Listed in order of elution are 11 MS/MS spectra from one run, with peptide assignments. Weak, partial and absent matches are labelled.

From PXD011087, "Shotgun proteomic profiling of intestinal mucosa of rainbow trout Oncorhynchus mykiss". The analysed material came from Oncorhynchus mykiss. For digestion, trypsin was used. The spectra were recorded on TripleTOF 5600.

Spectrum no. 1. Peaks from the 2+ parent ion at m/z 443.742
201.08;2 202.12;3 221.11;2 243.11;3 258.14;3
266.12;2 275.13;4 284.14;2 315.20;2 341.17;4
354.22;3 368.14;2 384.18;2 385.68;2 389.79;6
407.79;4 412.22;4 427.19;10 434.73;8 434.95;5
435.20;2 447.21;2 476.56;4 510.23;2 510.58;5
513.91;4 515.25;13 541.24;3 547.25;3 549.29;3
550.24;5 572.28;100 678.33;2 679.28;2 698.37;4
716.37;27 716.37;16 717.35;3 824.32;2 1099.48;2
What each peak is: none
Ranking: no reliable match
Precursor neutral mass: 885.469 Da

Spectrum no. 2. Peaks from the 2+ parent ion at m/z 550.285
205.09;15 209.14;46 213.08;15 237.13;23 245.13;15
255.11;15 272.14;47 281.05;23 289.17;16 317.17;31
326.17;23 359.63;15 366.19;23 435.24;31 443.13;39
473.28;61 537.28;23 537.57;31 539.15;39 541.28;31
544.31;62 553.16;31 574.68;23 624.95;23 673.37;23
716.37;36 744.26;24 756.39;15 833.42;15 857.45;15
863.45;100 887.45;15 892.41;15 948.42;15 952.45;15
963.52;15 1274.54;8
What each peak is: none
Ranking: unknown
Precursor neutral mass: 1098.555 Da

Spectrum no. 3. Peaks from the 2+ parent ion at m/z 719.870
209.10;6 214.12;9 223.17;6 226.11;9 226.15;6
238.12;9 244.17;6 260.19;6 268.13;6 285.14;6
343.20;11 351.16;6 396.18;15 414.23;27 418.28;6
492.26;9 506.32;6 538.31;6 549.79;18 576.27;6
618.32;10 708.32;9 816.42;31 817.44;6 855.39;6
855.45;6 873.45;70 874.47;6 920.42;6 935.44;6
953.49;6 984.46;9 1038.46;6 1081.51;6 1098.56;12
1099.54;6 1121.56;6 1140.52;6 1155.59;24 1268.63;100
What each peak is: none
Ranking: unassigned
Precursor neutral mass: 1437.725 Da

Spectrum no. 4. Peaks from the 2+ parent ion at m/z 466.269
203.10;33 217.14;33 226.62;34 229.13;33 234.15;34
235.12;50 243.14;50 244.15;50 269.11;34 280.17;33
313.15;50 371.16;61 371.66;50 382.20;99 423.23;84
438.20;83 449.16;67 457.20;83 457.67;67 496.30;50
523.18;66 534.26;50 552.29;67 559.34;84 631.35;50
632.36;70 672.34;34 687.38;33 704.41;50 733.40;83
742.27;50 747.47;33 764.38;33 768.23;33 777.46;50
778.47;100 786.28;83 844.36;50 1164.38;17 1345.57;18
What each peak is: none
Ranking: not identified
Precursor neutral mass: 930.523 Da

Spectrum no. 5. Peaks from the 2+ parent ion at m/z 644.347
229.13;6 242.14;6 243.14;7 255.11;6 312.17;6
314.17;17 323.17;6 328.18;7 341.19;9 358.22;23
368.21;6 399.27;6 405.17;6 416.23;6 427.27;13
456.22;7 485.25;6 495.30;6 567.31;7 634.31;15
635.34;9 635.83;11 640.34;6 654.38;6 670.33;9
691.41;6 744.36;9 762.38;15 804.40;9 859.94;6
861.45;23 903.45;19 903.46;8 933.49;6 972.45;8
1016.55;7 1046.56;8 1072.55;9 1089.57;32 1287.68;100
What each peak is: precursor 1287.68, y9 1089.57, y7 861.45, b3 314.17, y6 762.38, y5 634.31, precursor-NH3^2+ 635.83, y3-NH3 341.19, precursor-H2O^2+ 635.34, y6-H2O 744.36, b6 654.38
Ranking: {"VVDIVQFEPNK": "highly likely, 90%"}
Precursor neutral mass: 1286.679 Da

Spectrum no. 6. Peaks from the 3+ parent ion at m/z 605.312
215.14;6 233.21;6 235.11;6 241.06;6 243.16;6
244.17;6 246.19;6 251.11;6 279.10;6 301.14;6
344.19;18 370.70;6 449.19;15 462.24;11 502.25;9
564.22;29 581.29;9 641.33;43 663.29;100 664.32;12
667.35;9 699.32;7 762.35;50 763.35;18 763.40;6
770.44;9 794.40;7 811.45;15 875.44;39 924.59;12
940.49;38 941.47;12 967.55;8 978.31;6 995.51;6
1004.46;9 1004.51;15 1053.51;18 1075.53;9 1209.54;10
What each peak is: none
Ranking: not identified
Precursor neutral mass: 1812.914 Da

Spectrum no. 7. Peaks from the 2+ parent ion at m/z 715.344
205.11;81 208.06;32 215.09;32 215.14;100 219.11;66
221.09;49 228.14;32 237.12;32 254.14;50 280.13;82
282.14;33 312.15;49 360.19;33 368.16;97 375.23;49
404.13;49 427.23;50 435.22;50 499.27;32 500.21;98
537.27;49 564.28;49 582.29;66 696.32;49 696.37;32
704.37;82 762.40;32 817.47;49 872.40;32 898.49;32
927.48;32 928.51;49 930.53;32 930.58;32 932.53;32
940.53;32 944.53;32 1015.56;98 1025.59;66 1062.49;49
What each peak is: none
Ranking: unidentified
Precursor neutral mass: 1428.673 Da

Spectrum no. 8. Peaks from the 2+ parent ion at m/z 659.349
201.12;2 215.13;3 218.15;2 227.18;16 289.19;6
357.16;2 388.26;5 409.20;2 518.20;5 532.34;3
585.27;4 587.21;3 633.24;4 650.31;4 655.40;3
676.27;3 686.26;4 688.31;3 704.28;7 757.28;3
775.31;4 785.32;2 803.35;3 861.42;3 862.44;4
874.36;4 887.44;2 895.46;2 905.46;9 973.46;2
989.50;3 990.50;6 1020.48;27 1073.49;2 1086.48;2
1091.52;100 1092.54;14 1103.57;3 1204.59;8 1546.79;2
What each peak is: none
Ranking: not identified
Precursor neutral mass: 1316.683 Da

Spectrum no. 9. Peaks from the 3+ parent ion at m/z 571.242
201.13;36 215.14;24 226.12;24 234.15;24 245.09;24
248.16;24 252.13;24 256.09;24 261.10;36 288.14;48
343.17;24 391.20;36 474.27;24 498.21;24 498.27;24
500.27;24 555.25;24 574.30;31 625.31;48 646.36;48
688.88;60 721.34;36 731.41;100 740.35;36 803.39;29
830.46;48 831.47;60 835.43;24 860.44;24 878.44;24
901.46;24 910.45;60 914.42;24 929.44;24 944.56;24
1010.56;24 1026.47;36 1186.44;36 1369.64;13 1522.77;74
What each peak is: none
Ranking: no confident match
Precursor neutral mass: 1710.704 Da

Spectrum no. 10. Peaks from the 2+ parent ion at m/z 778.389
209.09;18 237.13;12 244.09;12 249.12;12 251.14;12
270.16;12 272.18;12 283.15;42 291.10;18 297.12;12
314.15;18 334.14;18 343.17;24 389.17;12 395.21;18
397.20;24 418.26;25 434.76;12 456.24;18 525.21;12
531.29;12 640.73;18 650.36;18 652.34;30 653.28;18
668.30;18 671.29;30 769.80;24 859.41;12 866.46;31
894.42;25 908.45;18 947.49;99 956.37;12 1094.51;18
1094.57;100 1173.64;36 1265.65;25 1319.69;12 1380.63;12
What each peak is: none
Ranking: unknown
Precursor neutral mass: 1554.763 Da

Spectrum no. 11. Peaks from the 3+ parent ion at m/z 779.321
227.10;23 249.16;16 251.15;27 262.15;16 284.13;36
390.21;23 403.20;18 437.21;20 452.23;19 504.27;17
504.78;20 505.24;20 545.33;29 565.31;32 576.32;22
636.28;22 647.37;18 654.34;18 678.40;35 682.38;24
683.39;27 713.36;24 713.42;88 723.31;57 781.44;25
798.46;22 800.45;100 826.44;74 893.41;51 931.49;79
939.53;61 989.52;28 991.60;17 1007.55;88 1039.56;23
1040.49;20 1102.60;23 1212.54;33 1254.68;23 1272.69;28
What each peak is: none
Ranking: none found
Precursor neutral mass: 2334.941 Da